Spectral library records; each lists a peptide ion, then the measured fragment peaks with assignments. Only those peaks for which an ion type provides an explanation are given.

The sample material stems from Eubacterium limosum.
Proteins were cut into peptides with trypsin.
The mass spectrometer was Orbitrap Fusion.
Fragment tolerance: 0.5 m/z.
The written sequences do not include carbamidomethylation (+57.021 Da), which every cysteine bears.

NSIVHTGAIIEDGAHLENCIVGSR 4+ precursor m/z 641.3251
315.18 ... 8 [b3]
319.20 ... 34 [y3]
418.25 ... 100 [y4]
419.22 ... 22 [y4 iso1]
447.39 ... 23 [b9++]
503.94 ... 25 [b10++]
531.33 ... 18 [y5]
557.43 ... 42 [y15+++]
568.48 ... 16 [b11++]
595.11 ... 9 [y16+++]
624.88 ... 20 [b18+++]
656.99 ... 19 [y12++]
678.35 ... 67 [b19+++]
714.53 ... 41 [y13++]
749.05 ... 63 [b21+++]
750.17 ... 64 [y21+++]
779.05 ... 86 [y14++]
787.82 ... 51 [y22+++]
835.58 ... 69 [y15++]
879.58 ... 16 [b17++]
893.45 ... 29 [b9]
894.45 ... 11 [b9 iso1]
936.60 ... 11 [b18++]
1007.63 ... 12 [b19-H2O++]
1016.64 ... 54 [b19++]
1073.20 ... 22 [b20++]
Estimated probability: 0.99

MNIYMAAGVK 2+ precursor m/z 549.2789
228.97 ... 8 [b2-NH3]
246.09 ... 56 [b2 or y2]
303.27 ... 8 [y3]
359.23 ... 44 [b3]
445.20 ... 10 [y5]
504.10 ... 7 [b4-H2O]
522.28 ... 22 [b4]
576.24 ... 40 [y6]
577.32 ... 10 [y6 iso1]
739.32 ... 100 [y7]
740.40 ... 30 [y7 iso1]
795.35 ... 19 [b7]
852.43 ... 54 [y8 or b8]
951.44 ... 7 [b9]
966.60 ... 14 [y9]
967.64 ... 7 [y9 iso1]
Estimated probability: 0.99